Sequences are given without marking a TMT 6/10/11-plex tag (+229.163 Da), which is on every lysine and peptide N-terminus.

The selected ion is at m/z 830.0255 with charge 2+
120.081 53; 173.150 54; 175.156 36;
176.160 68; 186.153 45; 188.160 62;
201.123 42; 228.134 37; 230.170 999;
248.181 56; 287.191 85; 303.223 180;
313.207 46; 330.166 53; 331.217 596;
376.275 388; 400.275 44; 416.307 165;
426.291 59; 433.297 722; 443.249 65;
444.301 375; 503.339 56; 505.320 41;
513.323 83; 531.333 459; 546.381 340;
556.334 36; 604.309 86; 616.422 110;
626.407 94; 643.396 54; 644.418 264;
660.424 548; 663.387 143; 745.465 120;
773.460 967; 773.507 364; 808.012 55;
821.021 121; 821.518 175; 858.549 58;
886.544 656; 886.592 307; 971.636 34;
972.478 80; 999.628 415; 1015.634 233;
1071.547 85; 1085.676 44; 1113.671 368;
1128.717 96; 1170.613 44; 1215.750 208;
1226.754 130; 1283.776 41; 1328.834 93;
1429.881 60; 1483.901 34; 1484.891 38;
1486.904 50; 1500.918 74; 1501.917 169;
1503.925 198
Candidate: TISLELLNIGK
Assignment confidence: almost certain, 99%
Formula: C70[13C]8H137N15[15N]2O21
Precursor mass error: -1.2 ppm
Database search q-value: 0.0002
Neutral mass: 1658.036 Da
Annotation:
120.081 53 (n/a); 173.150 54 (n/a); 175.156 36 (n/a);
176.160 68 (n/a); 186.153 45 (n/a); 188.160 62 (n/a);
201.123 42 (int(IS)); 228.134 37 (int(LN)); 230.170 999 (intact tag);
248.181 56 (n/a); 287.191 85 (n/a); 303.223 180 (a1);
313.207 46 (n/a); 330.166 53 (int(SLE)); 331.217 596 (b1);
376.275 388 (y1); 400.275 44 (n/a); 416.307 165 (a2);
426.291 59 (b2-H2O); 433.297 722 (y2); 443.249 65 (int(ISLE));
444.301 375 (b2); 503.339 56 (a3); 505.320 41 (n/a);
513.323 83 (b3-H2O); 531.333 459 (b3); 546.381 340 (y3);
556.334 36 (n/a); 604.309 86 (n/a); 616.422 110 (a4);
626.407 94 (b4-H2O); 643.396 54 (y4-NH3); 644.418 264 (b4);
660.424 548 (y4); 663.387 143 (n/a); 745.465 120 (a5);
773.460 967 (b5); 773.507 364 (y5); 808.012 55 (n/a);
821.021 121 (parent-H2O 2+); 821.518 175 (parent-NH3 2+); 858.549 58 (a6);
886.544 656 (b6); 886.592 307 (y6); 971.636 34 (a7);
972.478 80 (n/a); 999.628 415 (b7); 1015.634 233 (y7);
1071.547 85 (n/a); 1085.676 44 (a8); 1113.671 368 (b8);
1128.717 96 (y8); 1170.613 44 (n/a); 1215.750 208 (y9);
1226.754 130 (b9); 1283.776 41 (b10); 1328.834 93 (y10);
1429.881 60 (n/a); 1483.901 34 (n/a); 1484.891 38 (n/a);
1486.904 50 (n/a); 1500.918 74 (n/a); 1501.917 169 (n/a);
1503.925 198 (n/a)

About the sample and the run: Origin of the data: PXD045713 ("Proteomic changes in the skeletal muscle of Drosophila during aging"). The biological material was derived from Drosophila melanogaster. Experimental condition: run type: fraction series; strain: w1118; material: thorax (skeletal muscle), male; mixed conditions: age 1 week and 8 weeks; fraction: 12. The protease used was trypsin. Acquired on Orbitrap Fusion with HCD.